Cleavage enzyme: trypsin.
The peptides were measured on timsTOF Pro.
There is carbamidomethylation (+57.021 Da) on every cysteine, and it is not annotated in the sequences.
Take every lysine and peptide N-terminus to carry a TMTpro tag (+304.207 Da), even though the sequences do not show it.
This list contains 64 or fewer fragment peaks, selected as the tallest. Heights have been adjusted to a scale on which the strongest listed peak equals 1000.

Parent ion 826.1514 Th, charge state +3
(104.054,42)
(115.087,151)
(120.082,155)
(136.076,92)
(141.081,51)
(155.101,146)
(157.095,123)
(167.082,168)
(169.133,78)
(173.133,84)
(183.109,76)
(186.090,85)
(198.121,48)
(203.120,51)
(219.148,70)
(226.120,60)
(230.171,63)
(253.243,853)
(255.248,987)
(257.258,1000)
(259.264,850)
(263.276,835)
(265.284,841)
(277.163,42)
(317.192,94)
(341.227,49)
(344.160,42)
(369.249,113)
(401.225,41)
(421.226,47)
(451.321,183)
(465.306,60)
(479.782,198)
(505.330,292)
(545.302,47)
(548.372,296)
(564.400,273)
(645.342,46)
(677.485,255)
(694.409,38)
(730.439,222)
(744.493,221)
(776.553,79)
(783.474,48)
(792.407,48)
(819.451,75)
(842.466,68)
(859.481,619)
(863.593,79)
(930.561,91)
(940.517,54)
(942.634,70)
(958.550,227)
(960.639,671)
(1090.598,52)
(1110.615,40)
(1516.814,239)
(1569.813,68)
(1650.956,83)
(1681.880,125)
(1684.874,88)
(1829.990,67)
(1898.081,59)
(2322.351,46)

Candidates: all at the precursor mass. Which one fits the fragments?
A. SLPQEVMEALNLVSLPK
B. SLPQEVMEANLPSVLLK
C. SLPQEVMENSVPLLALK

The answer is SLPQEVMEANLPSVLLK, option B. The matched b and y ions number 8 for A, 10 for B and 6 for C.

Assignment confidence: secure, 99%
Ion assignments: 104.054 [imm(M)] | 451.321 [y1] | 505.330 [b2] | 564.400 [y2] | 677.485 [y3] | 730.439 [b4] | 776.553 [y4] | 859.481 [b5] | 863.593 [y5] | 930.561 [a6] | 942.634 [y6-H2O] | 958.550 [b6] | 960.639 [y6]